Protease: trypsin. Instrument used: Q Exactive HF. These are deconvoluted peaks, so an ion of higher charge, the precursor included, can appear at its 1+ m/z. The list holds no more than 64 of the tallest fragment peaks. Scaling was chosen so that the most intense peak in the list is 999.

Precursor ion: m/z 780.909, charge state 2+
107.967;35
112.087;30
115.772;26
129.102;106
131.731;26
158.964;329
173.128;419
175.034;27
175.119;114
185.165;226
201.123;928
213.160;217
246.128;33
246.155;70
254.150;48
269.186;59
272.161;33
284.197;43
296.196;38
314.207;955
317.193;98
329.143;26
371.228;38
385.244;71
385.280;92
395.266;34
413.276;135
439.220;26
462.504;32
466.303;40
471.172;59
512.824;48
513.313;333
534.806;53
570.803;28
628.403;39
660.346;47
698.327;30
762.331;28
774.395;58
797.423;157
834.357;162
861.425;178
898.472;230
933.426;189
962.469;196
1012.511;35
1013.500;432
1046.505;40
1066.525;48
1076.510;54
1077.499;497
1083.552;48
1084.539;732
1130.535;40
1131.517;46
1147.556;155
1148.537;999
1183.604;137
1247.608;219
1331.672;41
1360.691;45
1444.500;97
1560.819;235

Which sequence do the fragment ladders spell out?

The precursor has m/z 780.909 and charge 2+, which gives a neutral mass of 1559.803 Da.

Reading from the C-terminal end, the y series starts at water plus a proton (19.018):
y1 175.119: +156.101 = R
y2 246.155: +71.036 = A
y3 317.193: +71.038 = A
y5 513.313: +196.120 = a gap that fits P + V (order open)
y6 660.346: +147.033 = M(+15.99)
y7 774.395: +114.049 = N
y8 861.425: +87.030 = S
y9 962.469: +101.044 = T
y10 1077.499: +115.030 = possibly D
y11 1148.537: +71.038 = A
y12 1247.608: +99.071 = V
y13 1360.691: +113.083 = L/I
Delta (MH+ - last y): 200.12 = a gap that fits L/I + S, or T + V (order open)

Reading the b ions from the N-terminus, with a proton (1.007) as the start:
b2 201.123: +200.116 = a gap that fits L/I + S, or T + V (order open)
b3 314.207: +113.084 = L/I
b4 413.276: +99.069 = V

The steps fix <gap 200.116>LVA<gap 115.030>TSNM(ox)<gap 196.120>AAR, where a mass stands for residues that they leave open. Each L may be isoleucine.

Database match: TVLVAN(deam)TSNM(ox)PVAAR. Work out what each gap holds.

200.116 Da is TV, whose residues add up to 200.116.
115.030 Da is N(deam), whose residues add up to 115.027.
196.120 Da is PV, whose residues add up to 196.121.
Calculated mass 1559.798 Da; observed 1559.803 Da.

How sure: 0.99
Assigned peaks: immonium R-17 = 112.087 | a2 = 173.128 | y1 = 175.119 | int VL-28 = 185.165 | b2 = 201.123 | int VL = 213.160 | y2 = 246.155 | int LVA = 284.197 | b3-18 = 296.196 | b3 = 314.207 | y3 = 317.193 | a4 = 385.280 | b4-18 = 395.266 | b4 = 413.276 | b5-18 = 466.303 | y5 = 513.313 | y6 = 660.346 | y7 = 774.395 | y8-64 = 797.423 | y8 = 861.425 | y9-64 = 898.472 | y9 = 962.469 | y10-64 = 1013.500 | y10 = 1077.499 | y11-64 = 1084.539 | y11-18 = 1130.535 | y11-17 = 1131.517 | y11 = 1148.537 | y12-64 = 1183.604 | y12 = 1247.608 | y13 = 1360.691